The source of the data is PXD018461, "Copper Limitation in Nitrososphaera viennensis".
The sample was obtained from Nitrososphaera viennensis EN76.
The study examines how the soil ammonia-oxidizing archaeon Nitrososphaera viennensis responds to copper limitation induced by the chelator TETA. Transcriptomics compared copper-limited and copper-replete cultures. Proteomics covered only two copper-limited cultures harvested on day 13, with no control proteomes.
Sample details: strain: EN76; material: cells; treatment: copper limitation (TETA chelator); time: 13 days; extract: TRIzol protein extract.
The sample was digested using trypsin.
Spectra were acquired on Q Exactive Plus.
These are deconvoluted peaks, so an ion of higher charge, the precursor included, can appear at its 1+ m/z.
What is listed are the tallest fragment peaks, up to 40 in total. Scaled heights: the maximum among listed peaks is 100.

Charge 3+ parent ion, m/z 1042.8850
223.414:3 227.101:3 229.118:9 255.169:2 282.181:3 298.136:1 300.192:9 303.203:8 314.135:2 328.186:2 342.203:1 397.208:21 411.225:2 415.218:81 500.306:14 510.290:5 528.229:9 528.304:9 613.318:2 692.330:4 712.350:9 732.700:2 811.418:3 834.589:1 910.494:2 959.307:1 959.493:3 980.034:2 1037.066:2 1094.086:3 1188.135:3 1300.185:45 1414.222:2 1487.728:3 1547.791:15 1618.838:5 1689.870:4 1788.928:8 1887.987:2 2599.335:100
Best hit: SVLDIPESVDLAVVAAPSRFTPAVMEEVGK (90%)
Molecular formula: C139H228N34O45S
Calculated mass: 3125.6319 Da
Mass error: +0.4 ppm
Bonds covered: 13 of 29
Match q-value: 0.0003
Measured neutral mass: 3125.633 Da
Explained peaks:
223.414 3 unassigned
227.101 3 unassigned
229.118 9 internal LD
255.169 2 unassigned
282.181 3 b3-H2O
298.136 1 unassigned
300.192 9 b3
303.203 8 y3
314.135 2 internal PES
328.186 2 internal VLD
342.203 1 internal LDI
397.208 21 b4-H2O
411.225 2 unassigned
415.218 81 b4
500.306 14 a5
510.290 5 b5-H2O
528.229 9 internal PESVD
528.304 9 b5
613.318 2 unassigned
692.330 4 y6
712.350 9 unassigned
732.700 2 unassigned
811.418 3 unassigned
834.589 1 unassigned
910.494 2 unassigned
959.307 1 unassigned
959.493 3 y9
980.034 2 y19++
1037.066 2 unassigned
1094.086 3 y21++
1188.135 3 unassigned
1300.185 45 y25++
1414.222 2 y27++
1487.728 3 unassigned
1547.791 15 y14
1618.838 5 y15
1689.870 4 y16
1788.928 8 y17
1887.987 2 y18
2599.335 100 y25